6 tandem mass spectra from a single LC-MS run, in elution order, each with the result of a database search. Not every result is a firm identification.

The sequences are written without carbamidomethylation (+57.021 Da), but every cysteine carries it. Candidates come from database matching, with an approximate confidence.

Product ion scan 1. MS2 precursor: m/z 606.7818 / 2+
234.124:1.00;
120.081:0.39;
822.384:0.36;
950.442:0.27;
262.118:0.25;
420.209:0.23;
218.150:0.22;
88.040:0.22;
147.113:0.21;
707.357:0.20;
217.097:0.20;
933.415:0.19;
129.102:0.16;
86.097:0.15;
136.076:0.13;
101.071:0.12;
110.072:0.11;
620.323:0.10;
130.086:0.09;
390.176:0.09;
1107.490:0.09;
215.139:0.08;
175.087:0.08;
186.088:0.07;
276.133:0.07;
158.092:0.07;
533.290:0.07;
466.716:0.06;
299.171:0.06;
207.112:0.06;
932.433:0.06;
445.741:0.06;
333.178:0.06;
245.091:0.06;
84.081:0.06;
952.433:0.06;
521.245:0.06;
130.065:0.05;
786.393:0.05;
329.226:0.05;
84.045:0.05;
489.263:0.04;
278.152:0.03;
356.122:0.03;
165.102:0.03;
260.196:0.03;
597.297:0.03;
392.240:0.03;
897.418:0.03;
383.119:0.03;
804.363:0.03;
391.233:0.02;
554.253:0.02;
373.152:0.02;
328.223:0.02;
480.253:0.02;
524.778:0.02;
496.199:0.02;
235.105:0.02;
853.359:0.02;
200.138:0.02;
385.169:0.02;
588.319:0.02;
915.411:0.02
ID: NFQDSSISDAK selected as M+1 - 99%
Mods: none
Cleavages seen: 9 of 10
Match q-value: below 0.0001
Protein: Fimbrin (PSYICH_LOCUS4204, A0A9P0CKT6)
Organism: Psylliodes chrysocephalus
Annotated peaks:
234.124:1.00 a2;
120.081:0.39 imm. F;
822.384:0.36 y8;
950.442:0.27 y9;
262.118:0.25 b2;
420.209:0.23 y4;
218.150:0.22 y2;
88.040:0.22 imm. D;
147.113:0.21 y1;
707.357:0.20 y7;
217.097:0.20 unknown;
933.415:0.19 y9-NH3;
129.102:0.16 y1-H2O;
86.097:0.15 imm. L/I;
136.076:0.13 unknown;
101.071:0.12 imm. Q;
110.072:0.11 unknown;
620.323:0.10 y6;
130.086:0.09 y1-NH3;
390.176:0.09 b3;
1107.490:0.09 unknown;
215.139:0.08 unknown;
175.087:0.08 unknown;
186.088:0.07 unknown;
276.133:0.07 int FQ;
158.092:0.07 unknown;
533.290:0.07 y5;
466.716:0.06 y9-H2O++;
299.171:0.06 unknown;
207.112:0.06 unknown;
932.433:0.06 y9-H2O;
445.741:0.06 unknown;
333.178:0.06 y3;
245.091:0.06 b2-NH3;
84.081:0.06 imm. K-NH3;
952.433:0.06 unknown;
521.245:0.06 unknown;
130.065:0.05 unknown;
786.393:0.05 unknown;
329.226:0.05 unknown;
84.045:0.05 imm. Q-NH3;
489.263:0.04 unknown;
278.152:0.03 unknown;
356.122:0.03 unknown;
165.102:0.03 unknown;
260.196:0.03 unknown;
597.297:0.03 unknown;
392.240:0.03 unknown;
897.418:0.03 unknown;
383.119:0.03 unknown;
804.363:0.03 unknown;
391.233:0.02 unknown;
554.253:0.02 unknown;
373.152:0.02 b3-NH3;
328.223:0.02 unknown;
480.253:0.02 unknown;
524.778:0.02 unknown;
496.199:0.02 unknown;
235.105:0.02 unknown;
853.359:0.02 unknown;
200.138:0.02 y2-H2O;
385.169:0.02 unknown;
588.319:0.02 unknown;
915.411:0.02 unknown

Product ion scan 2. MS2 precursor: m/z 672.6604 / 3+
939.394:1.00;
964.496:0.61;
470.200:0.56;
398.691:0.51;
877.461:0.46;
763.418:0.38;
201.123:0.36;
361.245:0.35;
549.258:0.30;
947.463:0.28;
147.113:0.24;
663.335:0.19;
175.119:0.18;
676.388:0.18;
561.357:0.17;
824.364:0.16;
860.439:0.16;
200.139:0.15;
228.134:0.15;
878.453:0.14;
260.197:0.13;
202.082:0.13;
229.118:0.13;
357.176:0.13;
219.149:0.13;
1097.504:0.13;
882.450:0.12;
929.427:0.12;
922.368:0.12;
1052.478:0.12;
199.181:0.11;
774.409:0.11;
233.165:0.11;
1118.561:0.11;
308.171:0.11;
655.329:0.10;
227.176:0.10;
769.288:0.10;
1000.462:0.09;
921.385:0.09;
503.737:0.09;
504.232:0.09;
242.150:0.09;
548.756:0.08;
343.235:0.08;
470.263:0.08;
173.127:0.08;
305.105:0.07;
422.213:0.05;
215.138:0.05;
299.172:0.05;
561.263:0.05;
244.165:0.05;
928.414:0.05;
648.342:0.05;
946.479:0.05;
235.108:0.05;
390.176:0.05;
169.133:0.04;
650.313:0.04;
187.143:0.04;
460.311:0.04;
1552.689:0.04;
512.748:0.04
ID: LGHNTD[Dehydrated]GFDLSNSDTVTIK - 65%; LGHNT[Dehydrated]DGFDLSNSDTVTIK - 15%; LGHNTDGFD[Dehydrated]LSNSDTVTIK - 10%
Same sequence; the site is what is uncertain.
Protein: endo-polygalacturonase (PSYICH_LOCUS1998, A0A9P0CI89)
Organism: Psylliodes chrysocephalus
Annotated peaks (top candidate):
939.394:1.00 b9;
964.496:0.61 y9;
470.200:0.56 b9++;
398.691:0.51 unknown;
877.461:0.46 y8;
763.418:0.38 y7;
201.123:0.36 int LS;
361.245:0.35 y3;
549.258:0.30 unknown;
947.463:0.28 y9-NH3;
147.113:0.24 y1;
663.335:0.19 unknown;
175.119:0.18 unknown;
676.388:0.18 y6;
561.357:0.17 y5;
824.364:0.16 b8;
860.439:0.16 y8-NH3;
200.139:0.15 unknown;
228.134:0.15 unknown;
878.453:0.14 unknown;
260.197:0.13 y2;
202.082:0.13 int SN;
229.118:0.13 int DL;
357.176:0.13 unknown;
219.149:0.13 unknown;
1097.504:0.13 unknown;
882.450:0.12 unknown;
929.427:0.12 unknown;
922.368:0.12 b9-NH3;
1052.478:0.12 b10;
199.181:0.11 unknown;
774.409:0.11 unknown;
233.165:0.11 unknown;
1118.561:0.11 unknown;
308.171:0.11 b3;
655.329:0.10 unknown;
227.176:0.10 unknown;
769.288:0.10 unknown;
1000.462:0.09 unknown;
921.385:0.09 b9-H2O;
503.737:0.09 unknown;
504.232:0.09 unknown;
242.150:0.09 unknown;
548.756:0.08 unknown;
343.235:0.08 y3-H2O;
470.263:0.08 unknown;
173.127:0.08 int LS-CO;
305.105:0.07 unknown;
422.213:0.05 b4;
215.138:0.05 int TI;
299.172:0.05 unknown;
561.263:0.05 b11-H2O++;
244.165:0.05 unknown;
928.414:0.05 unknown;
648.342:0.05 unknown;
946.479:0.05 y9-H2O;
235.108:0.05 unknown;
390.176:0.05 unknown;
169.133:0.04 unknown;
650.313:0.04 unknown;
187.143:0.04 int TI-CO;
460.311:0.04 y4;
1552.689:0.04 unknown;
512.748:0.04 unknown

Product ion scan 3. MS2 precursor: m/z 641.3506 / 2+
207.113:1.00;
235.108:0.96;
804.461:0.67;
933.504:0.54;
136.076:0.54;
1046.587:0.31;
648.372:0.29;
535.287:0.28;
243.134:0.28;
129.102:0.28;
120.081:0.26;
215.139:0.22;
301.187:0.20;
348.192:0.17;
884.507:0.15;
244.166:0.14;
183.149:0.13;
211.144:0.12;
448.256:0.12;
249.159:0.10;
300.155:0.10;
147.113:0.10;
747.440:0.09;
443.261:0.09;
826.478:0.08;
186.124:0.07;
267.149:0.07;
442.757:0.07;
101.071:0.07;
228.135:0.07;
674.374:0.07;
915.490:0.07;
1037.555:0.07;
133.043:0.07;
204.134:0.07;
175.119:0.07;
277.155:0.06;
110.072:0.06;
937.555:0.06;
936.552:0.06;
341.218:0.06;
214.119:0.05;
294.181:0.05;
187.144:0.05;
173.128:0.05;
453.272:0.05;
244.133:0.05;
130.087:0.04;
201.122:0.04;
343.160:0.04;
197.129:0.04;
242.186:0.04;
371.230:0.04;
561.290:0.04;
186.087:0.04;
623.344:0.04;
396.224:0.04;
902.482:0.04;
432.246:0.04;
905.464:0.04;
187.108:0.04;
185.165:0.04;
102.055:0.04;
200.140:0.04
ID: AYLEGVISFGPK selected as M+1 - 99%
Mods: none
Cleavages seen: 10 of 11
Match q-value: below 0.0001
Protein: CLIP domain-containing serine protease (PSYICH_LOCUS7496, A0A9P0CQC8)
Organism: Psylliodes chrysocephalus
Annotated peaks:
207.113:1.00 a2;
235.108:0.96 b2;
804.461:0.67 y8;
933.504:0.54 y9;
136.076:0.54 imm. Y;
1046.587:0.31 y10;
648.372:0.29 y6;
535.287:0.28 y5;
243.134:0.28 int LE;
129.102:0.28 y1-H2O;
120.081:0.26 imm. F;
215.139:0.22 int LE-CO;
301.187:0.20 y3;
348.192:0.17 b3;
884.507:0.15 unknown;
244.166:0.14 y2;
183.149:0.13 unknown;
211.144:0.12 unknown;
448.256:0.12 y4;
249.159:0.10 int YL-CO;
300.155:0.10 int LEG;
147.113:0.10 y1;
747.440:0.09 y7;
443.261:0.09 unknown;
826.478:0.08 unknown;
186.124:0.07 unknown;
267.149:0.07 unknown;
442.757:0.07 unknown;
101.071:0.07 unknown;
228.135:0.07 unknown;
674.374:0.07 unknown;
915.490:0.07 y9-H2O;
1037.555:0.07 unknown;
133.043:0.07 unknown;
204.134:0.07 unknown;
175.119:0.07 unknown;
277.155:0.06 int YL;
110.072:0.06 unknown;
937.555:0.06 unknown;
936.552:0.06 unknown;
341.218:0.06 unknown;
214.119:0.05 unknown;
294.181:0.05 unknown;
187.144:0.05 unknown;
173.128:0.05 int IS-CO;
453.272:0.05 unknown;
244.133:0.05 unknown;
130.087:0.04 y1-NH3;
201.122:0.04 int IS;
343.160:0.04 unknown;
197.129:0.04 unknown;
242.186:0.04 unknown;
371.230:0.04 unknown;
561.290:0.04 unknown;
186.087:0.04 unknown;
623.344:0.04 unknown;
396.224:0.04 unknown;
902.482:0.04 unknown;
432.246:0.04 unknown;
905.464:0.04 unknown;
187.108:0.04 unknown;
185.165:0.04 unknown;
102.055:0.04 imm. E;
200.140:0.04 unknown

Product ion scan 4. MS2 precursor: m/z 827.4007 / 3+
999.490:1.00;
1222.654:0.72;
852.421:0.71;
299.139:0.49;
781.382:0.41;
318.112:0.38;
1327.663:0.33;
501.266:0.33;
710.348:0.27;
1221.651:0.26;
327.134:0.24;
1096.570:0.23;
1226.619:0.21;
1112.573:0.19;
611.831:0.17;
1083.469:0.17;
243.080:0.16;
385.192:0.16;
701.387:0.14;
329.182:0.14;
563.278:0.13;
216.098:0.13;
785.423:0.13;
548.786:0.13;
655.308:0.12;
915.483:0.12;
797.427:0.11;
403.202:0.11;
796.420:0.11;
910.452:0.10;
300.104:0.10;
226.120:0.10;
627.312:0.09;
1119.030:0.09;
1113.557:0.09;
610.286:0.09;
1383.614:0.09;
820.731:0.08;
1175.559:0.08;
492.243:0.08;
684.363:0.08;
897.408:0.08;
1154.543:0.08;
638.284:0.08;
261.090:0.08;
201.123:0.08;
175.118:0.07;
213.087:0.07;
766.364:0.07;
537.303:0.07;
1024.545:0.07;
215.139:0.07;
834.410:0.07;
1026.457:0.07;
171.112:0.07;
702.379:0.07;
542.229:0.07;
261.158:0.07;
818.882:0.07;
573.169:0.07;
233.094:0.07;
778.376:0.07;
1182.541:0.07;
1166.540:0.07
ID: WRFEFMEGVSNPDVTFYQVK selected as M+1 - 90%
Mods: none
Cleavages seen: 9 of 19
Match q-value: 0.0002
Protein: Cellulase (PSYICH_LOCUS10502, A0A9P0GBJ5)
Organism: Psylliodes chrysocephalus
Annotated peaks:
999.490:1.00 unknown;
1222.654:0.72 unknown;
852.421:0.71 unknown;
299.139:0.49 unknown;
781.382:0.41 unknown;
318.112:0.38 unknown;
1327.663:0.33 unknown;
501.266:0.33 unknown;
710.348:0.27 unknown;
1221.651:0.26 unknown;
327.134:0.24 unknown;
1096.570:0.23 y9;
1226.619:0.21 unknown;
1112.573:0.19 unknown;
611.831:0.17 unknown;
1083.469:0.17 b8;
243.080:0.16 unknown;
385.192:0.16 unknown;
701.387:0.14 unknown;
329.182:0.14 unknown;
563.278:0.13 unknown;
216.098:0.13 unknown;
785.423:0.13 y6;
548.786:0.13 y9++;
655.308:0.12 unknown;
915.483:0.12 unknown;
797.427:0.11 unknown;
403.202:0.11 unknown;
796.420:0.11 unknown;
910.452:0.10 unknown;
300.104:0.10 unknown;
226.120:0.10 unknown;
627.312:0.09 unknown;
1119.030:0.09 unknown;
1113.557:0.09 unknown;
610.286:0.09 unknown;
1383.614:0.09 b11;
820.731:0.08 unknown;
1175.559:0.08 unknown;
492.243:0.08 unknown;
684.363:0.08 y5;
897.408:0.08 b6;
1154.543:0.08 a9;
638.284:0.08 unknown;
261.090:0.08 unknown;
201.123:0.08 unknown;
175.118:0.07 unknown;
213.087:0.07 unknown;
766.364:0.07 b5;
537.303:0.07 y4;
1024.545:0.07 unknown;
215.139:0.07 unknown;
834.410:0.07 unknown;
1026.457:0.07 b7;
171.112:0.07 unknown;
702.379:0.07 unknown;
542.229:0.07 unknown;
261.158:0.07 unknown;
818.882:0.07 unknown;
573.169:0.07 unknown;
233.094:0.07 unknown;
778.376:0.07 unknown;
1182.541:0.07 b9;
1166.540:0.07 unknown

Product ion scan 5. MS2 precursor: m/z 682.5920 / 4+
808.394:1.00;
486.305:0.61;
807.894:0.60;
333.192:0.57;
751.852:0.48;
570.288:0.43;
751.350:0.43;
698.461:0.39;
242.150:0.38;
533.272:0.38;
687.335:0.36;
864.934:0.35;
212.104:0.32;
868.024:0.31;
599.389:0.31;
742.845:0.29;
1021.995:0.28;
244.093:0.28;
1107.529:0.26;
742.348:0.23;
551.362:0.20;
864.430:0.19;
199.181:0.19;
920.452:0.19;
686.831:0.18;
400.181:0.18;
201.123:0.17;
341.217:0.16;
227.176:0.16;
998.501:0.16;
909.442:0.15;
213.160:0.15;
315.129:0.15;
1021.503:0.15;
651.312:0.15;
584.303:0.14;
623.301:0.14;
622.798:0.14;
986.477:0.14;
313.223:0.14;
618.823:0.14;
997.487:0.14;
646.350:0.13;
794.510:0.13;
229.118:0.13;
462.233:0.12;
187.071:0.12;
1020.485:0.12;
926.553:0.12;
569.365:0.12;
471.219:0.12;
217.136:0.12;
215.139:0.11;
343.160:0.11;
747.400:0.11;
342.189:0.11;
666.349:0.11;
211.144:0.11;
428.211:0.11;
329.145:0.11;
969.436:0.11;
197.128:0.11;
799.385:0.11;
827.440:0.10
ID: VAAVNDIADQLIEAGHSDSATIAEWK selected as M+3 - 85%; VAAVNDIADQ[Deamidated]LIEAGHSDSATIAEWK selected as M+2 - 10%
The extra dalton could be deamidation or an isotope peak.
Mods: none
Cleavages seen: 17 of 25
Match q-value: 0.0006
Protein: Spectrin beta chain (PSYICH_LOCUS1264, A0A9P0CIG6)
Organism: Psylliodes chrysocephalus
Annotated peaks (top candidate):
808.394:1.00 y15++ isotope;
486.305:0.61 unknown;
807.894:0.60 y15++;
333.192:0.57 y2;
751.852:0.48 y14++ isotope;
570.288:0.43 b6;
751.350:0.43 y14++;
698.461:0.39 unknown;
242.150:0.38 b3;
533.272:0.38 y4;
687.335:0.36 y13++ isotope;
864.934:0.35 y16++ isotope;
212.104:0.32 unknown;
868.024:0.31 unknown;
599.389:0.31 unknown;
742.845:0.29 y14-NH3++;
1021.995:0.28 unknown;
244.093:0.28 unknown;
1107.529:0.26 y10;
742.348:0.23 y14-H2O++;
551.362:0.20 unknown;
864.430:0.19 y16++;
199.181:0.19 unknown;
920.452:0.19 unknown;
686.831:0.18 y13++;
400.181:0.18 int AVND;
201.123:0.17 unknown;
341.217:0.16 b4;
227.176:0.16 unknown;
998.501:0.16 unknown;
909.442:0.15 unknown;
213.160:0.15 unknown;
315.129:0.15 int ADQ;
1021.503:0.15 y19++;
651.312:0.15 y12++;
584.303:0.14 unknown;
623.301:0.14 y11++ isotope;
622.798:0.14 y11++;
986.477:0.14 unknown;
313.223:0.14 a4;
618.823:0.14 unknown;
997.487:0.14 b10;
646.350:0.13 y5;
794.510:0.13 unknown;
229.118:0.13 unknown;
462.233:0.12 y3;
187.071:0.12 unknown;
1020.485:0.12 y9;
926.553:0.12 unknown;
569.365:0.12 unknown;
471.219:0.12 unknown;
217.136:0.12 unknown;
215.139:0.11 unknown;
343.160:0.11 int NDI;
747.400:0.11 y6;
342.189:0.11 unknown;
666.349:0.11 b7-NH3;
211.144:0.11 unknown;
428.211:0.11 int IADQ;
329.145:0.11 int VND;
969.436:0.11 unknown;
197.128:0.11 unknown;
799.385:0.11 y15-NH3++;
827.440:0.10 unknown

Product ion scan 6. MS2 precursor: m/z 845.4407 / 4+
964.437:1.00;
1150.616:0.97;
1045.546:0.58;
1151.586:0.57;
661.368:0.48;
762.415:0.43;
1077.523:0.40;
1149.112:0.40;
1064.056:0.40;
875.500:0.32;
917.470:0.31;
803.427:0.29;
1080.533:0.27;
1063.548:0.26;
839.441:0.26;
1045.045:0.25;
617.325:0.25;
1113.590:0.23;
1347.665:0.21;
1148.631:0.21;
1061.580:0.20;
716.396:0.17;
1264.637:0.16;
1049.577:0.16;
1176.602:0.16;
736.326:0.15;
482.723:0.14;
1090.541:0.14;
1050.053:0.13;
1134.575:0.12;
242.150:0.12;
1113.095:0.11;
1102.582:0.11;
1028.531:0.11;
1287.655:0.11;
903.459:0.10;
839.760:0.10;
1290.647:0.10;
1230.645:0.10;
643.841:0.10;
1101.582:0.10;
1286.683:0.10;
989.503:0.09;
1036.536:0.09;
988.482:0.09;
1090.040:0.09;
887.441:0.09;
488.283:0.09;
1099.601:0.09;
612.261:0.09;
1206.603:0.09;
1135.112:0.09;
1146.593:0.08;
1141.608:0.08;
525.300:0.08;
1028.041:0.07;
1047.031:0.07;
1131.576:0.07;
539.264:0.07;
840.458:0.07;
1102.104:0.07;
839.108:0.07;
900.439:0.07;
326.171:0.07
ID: SREDTFLDIPLPVRPFGN[Deamidated]AVAYNSVEEALR selected as M+2 - 55%; SREDTFLDIPLPVRPFGNAVAYNSVEEALR selected as M+3 - 35%
The extra dalton could be deamidation or an isotope peak.
Protein: Ubiquitin carboxyl-terminal hydrolase 47 (PSYICH_LOCUS417, A0A9P0G1X7)
Organism: Psylliodes chrysocephalus
Annotated peaks (top candidate):
964.437:1.00 b8;
1150.616:0.97 y21++;
1045.546:0.58 y19++;
1151.586:0.57 unknown;
661.368:0.48 unknown;
762.415:0.43 unknown;
1077.523:0.40 b9;
1149.112:0.40 b21++;
1064.056:0.40 b19++;
875.500:0.32 unknown;
917.470:0.31 y8;
803.427:0.29 y7;
1080.533:0.27 y9;
1063.548:0.26 unknown;
839.441:0.26 unknown;
1045.045:0.25 unknown;
617.325:0.25 y5;
1113.590:0.23 b20++;
1347.665:0.21 unknown;
1148.631:0.21 unknown;
1061.580:0.20 unknown;
716.396:0.17 y6;
1264.637:0.16 unknown;
1049.577:0.16 unknown;
1176.602:0.16 unknown;
736.326:0.15 b6;
482.723:0.14 b8++;
1090.541:0.14 unknown;
1050.053:0.13 unknown;
1134.575:0.12 unknown;
242.150:0.12 int AVA;
1113.095:0.11 unknown;
1102.582:0.11 unknown;
1028.531:0.11 b18++;
1287.655:0.11 b11;
903.459:0.10 unknown;
839.760:0.10 unknown;
1290.647:0.10 unknown;
1230.645:0.10 b22++;
643.841:0.10 unknown;
1101.582:0.10 unknown;
1286.683:0.10 unknown;
989.503:0.09 unknown;
1036.536:0.09 y19-H2O++;
988.482:0.09 unknown;
1090.040:0.09 unknown;
887.441:0.09 unknown;
488.283:0.09 y4;
1099.601:0.09 unknown;
612.261:0.09 unknown;
1206.603:0.09 unknown;
1135.112:0.09 unknown;
1146.593:0.08 unknown;
1141.608:0.08 y21-H2O++;
525.300:0.08 unknown;
1028.041:0.07 unknown;
1047.031:0.07 unknown;
1131.576:0.07 unknown;
539.264:0.07 b9++;
840.458:0.07 unknown;
1102.104:0.07 unknown;
839.108:0.07 unknown;
900.439:0.07 y8-NH3;
326.171:0.07 int DIP

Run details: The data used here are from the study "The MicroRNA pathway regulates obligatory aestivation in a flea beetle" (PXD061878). Species sampled: Psylliodes chrysocephalus. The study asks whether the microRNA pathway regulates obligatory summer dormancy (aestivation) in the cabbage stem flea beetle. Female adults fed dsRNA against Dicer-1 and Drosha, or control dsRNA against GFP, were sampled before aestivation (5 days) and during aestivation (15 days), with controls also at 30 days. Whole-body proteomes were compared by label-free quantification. Experimental condition: material: whole body, adult females (pool of 4). Proteolysis: trypsin. Instrument = Q Exactive; fragmentation = HCD.